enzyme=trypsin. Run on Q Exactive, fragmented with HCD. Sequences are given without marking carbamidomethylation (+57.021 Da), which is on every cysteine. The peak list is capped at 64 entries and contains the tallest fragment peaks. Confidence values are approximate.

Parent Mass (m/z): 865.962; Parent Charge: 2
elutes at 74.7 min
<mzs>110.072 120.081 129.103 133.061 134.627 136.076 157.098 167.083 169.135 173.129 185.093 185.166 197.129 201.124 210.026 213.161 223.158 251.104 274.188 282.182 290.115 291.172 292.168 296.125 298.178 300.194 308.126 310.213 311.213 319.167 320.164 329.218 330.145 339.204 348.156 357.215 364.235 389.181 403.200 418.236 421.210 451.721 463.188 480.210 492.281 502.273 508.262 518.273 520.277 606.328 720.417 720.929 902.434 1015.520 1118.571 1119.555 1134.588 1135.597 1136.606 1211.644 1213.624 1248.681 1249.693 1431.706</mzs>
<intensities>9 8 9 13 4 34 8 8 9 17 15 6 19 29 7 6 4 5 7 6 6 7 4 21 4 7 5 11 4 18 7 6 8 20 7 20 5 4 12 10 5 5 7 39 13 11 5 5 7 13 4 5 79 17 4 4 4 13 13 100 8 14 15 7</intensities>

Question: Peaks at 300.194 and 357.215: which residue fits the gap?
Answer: Taking the difference yields 57.021, in agreement with glycine (G), residue mass 57.021.

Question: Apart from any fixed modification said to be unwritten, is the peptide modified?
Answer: No, none to report.

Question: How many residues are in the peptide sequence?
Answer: 17 residues.

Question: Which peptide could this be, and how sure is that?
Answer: SLVGYPVLPTGENGATR - 99%

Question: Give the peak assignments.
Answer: 518.273 -> y5; 403.200 -> y8^2; 902.434 -> y9; 451.721 -> y9^2; 1015.520 -> y10; 508.262 -> y10^2; 1211.644 -> y12; 606.328 -> y12^2; 201.124 -> b2; 300.194 -> b3; 357.215 -> b4; 520.277 -> b5; 282.182 -> b3-18; 339.204 -> b4-18; 502.273 -> b5-18; 173.129 -> a2; 329.218 -> a4; 492.281 -> a5; 129.103 -> int(VG-28); 157.098 -> int(VG); 169.135 -> int(PV-28); 185.166 -> int(LV-28); 197.129 -> int(PV); 213.161 -> int(LV); 310.213 -> int(PVL); 320.164 -> int(VGY); 136.076 -> imm. Y

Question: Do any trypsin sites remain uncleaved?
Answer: It has none.